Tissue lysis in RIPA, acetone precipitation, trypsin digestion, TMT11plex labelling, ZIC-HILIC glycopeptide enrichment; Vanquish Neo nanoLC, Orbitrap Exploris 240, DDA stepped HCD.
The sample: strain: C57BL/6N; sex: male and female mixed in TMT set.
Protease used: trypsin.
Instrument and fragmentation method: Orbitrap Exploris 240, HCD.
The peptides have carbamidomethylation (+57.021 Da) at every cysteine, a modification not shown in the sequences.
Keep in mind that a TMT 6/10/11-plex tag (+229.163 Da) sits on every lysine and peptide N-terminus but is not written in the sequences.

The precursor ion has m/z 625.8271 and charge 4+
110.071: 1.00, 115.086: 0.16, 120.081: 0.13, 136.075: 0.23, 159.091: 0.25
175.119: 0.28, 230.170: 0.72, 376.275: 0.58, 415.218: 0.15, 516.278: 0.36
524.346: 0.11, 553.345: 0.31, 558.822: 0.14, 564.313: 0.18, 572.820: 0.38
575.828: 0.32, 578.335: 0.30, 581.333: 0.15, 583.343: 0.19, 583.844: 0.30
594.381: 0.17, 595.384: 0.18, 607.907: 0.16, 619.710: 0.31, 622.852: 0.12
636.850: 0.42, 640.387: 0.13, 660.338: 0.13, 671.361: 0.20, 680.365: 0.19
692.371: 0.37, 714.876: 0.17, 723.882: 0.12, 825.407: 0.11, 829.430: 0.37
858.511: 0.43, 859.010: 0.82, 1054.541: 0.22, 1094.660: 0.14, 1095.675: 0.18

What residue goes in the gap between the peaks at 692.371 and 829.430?
Gap 137.059: histidine (H), residue mass 137.059.

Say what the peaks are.
- 175.119: y_1 +R
- 564.313: y_4 +ELF
- 692.371: y_5 +Q
- 829.430: y_6 +H
- 415.218: y_6^2+
- 1054.541: y_8 +PQ
- 516.278: b_7^2+
- 572.820: b_8^2+ +L
- 636.850: b_9^2+ +Q
- 680.365: b_10^2+ +S
- 723.882: b_11^2+ +S
- 671.361: b_10-18^2+
- 714.876: b_11-18^2+
- 110.071: imm(H)
- 120.081: imm(F)
- 230.170: cleaved tag

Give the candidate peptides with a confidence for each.
IRENMASLQSSPQHQELFR (prob. 0.99)